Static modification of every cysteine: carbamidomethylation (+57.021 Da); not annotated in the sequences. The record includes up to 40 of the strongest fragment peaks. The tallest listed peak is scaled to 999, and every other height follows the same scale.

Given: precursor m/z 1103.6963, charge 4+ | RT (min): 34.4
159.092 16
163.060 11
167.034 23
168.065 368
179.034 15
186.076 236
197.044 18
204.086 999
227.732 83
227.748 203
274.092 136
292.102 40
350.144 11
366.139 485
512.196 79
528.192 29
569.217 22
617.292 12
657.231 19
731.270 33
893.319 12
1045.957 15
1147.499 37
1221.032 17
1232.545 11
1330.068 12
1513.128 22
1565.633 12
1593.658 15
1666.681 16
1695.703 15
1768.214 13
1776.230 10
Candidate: unidentified
Precursor neutral mass: 4410.756 Da

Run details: Digestion was done with trypsin. The fragments were produced by HCD.